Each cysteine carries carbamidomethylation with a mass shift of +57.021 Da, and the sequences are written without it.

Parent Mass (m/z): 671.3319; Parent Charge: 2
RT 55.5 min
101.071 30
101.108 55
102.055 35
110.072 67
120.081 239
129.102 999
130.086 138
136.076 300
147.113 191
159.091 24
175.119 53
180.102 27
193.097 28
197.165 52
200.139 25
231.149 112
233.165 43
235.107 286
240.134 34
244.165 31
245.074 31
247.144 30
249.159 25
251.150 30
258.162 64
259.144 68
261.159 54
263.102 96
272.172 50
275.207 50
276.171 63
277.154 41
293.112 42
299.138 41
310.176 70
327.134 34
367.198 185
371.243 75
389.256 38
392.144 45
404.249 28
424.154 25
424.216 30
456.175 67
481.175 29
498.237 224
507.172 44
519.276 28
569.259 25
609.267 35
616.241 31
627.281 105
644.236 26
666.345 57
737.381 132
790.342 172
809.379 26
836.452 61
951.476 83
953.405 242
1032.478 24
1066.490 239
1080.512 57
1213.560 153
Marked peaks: y1 at 147.113 | y2 at 310.176 | y3 at 367.198 | y4 at 498.237 | y5 at 627.281 | y6 at 790.342 | y7 at 953.405 | y8 at 1066.490 | y9 at 1213.560 | b2 at 276.171 | b3 at 389.256 | b8 at 1032.478 | y1-18 at 129.102 | y1-17 at 130.086 | y5-18 at 609.267 | b2-18 at 258.162 | b2-17 at 259.144 | b3-18 at 371.243 | a1 at 101.108 | int. FL-28 at 233.165 | int. LY-28 at 249.159 | int. FL at 261.159 | int. LY at 277.154 | int. YE at 293.112 | int. YY-28 at 299.138 | int. YY at 327.134 | int. YEM at 424.154 | int. YYE at 456.175 | int. YEMG at 481.175 | int. LYYE at 569.259 | immonium E at 102.055 | immonium F at 120.081 | immonium Y at 136.076
Candidates:
1) KFLYYEMGYK [secure, 99%]
Modifications: none
Formula: C66H92N12O16S
Calculated mass: 1340.6475 Da
Mass error: +1.3 ppm
Explained intensity: 71%
Backbone bonds with an ion: 9 of 9
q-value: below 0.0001
Taxon: Homo sapiens
Precursor neutral mass: 1340.649 Da

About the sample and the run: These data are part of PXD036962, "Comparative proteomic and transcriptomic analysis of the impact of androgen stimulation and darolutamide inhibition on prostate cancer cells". The specimen is from Homo sapiens. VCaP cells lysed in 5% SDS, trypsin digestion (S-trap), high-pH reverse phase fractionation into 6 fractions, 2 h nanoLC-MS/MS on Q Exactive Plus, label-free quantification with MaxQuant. Experimental condition: strain: VCaP; material: prostate cancer cell line. Digestion of the proteins employed trypsin. Acquired on Q Exactive Plus with HCD.